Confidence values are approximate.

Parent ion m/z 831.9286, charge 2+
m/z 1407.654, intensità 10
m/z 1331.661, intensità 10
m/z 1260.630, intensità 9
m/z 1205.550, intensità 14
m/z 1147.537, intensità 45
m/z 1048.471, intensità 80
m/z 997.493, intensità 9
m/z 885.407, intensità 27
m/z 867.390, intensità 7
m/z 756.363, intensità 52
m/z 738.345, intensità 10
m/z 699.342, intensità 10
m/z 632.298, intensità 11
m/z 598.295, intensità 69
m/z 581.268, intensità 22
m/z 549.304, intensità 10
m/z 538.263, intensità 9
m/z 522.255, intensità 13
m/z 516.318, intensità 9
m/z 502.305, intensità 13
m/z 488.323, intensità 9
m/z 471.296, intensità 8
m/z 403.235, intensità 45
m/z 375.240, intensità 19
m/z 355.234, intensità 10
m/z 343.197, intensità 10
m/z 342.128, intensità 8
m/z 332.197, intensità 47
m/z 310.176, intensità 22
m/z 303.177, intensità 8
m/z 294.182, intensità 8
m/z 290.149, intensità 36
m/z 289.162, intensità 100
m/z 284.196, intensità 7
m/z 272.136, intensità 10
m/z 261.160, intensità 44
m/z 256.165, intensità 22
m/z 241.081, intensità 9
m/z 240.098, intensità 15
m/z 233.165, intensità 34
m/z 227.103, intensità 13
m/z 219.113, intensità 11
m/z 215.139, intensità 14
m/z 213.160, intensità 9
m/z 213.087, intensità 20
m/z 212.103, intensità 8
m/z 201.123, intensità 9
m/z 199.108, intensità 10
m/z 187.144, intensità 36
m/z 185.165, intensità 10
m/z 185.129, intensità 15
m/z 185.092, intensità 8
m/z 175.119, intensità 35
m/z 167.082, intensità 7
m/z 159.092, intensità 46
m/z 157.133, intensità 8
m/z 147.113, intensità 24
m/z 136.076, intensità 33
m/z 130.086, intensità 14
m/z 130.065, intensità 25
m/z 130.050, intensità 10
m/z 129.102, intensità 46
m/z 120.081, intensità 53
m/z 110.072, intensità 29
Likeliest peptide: IFAALVYEGTPPDNR
Confidence: 99%
Mass error: +0.8 ppm | Bonds covered: 11 of 14 | Observed mass: 1661.843 Da
Identified fragments:
120.08 imm(F)
136.08 imm(Y)
157.13 int(AL-28)
175.12 y1
185.09 int(PD-28)
185.13 int(AL)
185.17 int(LV-28)
199.11 int(TP)
213.09 int(PD)
213.16 int(LV)
219.11 int(FA)
233.17 a2
256.17 int(AAL)
261.16 b2
272.14 y2-17
284.20 int(ALV)
289.16 y2
290.15 int(FAA)
332.20 b3
355.23 int(AALV)
375.24 a4
403.24 b4
488.32 a5
516.32 b5
581.27 y5-17
598.30 y5
699.34 y6
756.36 y7
867.39 y8-18
885.41 y8
1048.47 y9
1147.54 y10
1260.63 y11
1331.66 y12

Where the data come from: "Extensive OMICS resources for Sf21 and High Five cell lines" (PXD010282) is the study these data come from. The study's record names Spodoptera frugiperda and Trichoplusia ni. Digestion protease: trypsin. The peak lists were processed by MaxQuant, which moves fragments of known charge to their 1+ m/z.